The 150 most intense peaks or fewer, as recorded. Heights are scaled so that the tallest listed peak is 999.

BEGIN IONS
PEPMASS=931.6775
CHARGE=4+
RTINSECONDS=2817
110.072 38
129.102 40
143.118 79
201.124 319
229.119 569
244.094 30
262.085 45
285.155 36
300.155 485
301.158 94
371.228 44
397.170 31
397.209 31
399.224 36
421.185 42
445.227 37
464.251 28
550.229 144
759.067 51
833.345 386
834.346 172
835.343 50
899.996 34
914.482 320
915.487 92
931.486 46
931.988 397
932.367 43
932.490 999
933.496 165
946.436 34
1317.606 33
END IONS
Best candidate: VEAVNM[+15.9949]AEGIIHDTETKM[+15.9949]EEFKDQLPADEC[+57.0215]NK
Chance of being right: 90%
Modifications: oxidation on M6, oxidation on M18 and carbamidomethylation on C30; Formula: C155H247N41O59S3; Mass error: +1.6 ppm; Cleavages seen: 8 of 31; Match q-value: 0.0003; Protein's organism: Homo sapiens; Order not shown by the fragments: V1-E2, N5-F21, K22-Q24, P26-D28, C30-K32
Annotation: 421.185 y(3), 550.229 y(4), 833.345 y(7), 946.436 y(8), 1317.606 y(11), 229.119 b(2), 300.155 b(3), 399.224 b(4), 129.102 y(1)-H2O, 201.124 a(2), 371.228 a(4), 244.094 int. DQ, 262.085 int. NM[+15.9949], 285.155 int. AVN, 397.209 int. LPAD, 110.072 Imm-H, 301.158 b(3) 13C, 834.346 y(7) 13C, 835.343 y(7) 13C2

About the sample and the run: Conditions of this sample: material: SDS-PAGE gel band of immunoprecipitate; treatment: immunoprecipitation with monoclonal antibody; extract: antibody pull-down, in-gel digest. Digestion protease: trypsin. Fragmentation type: HCD.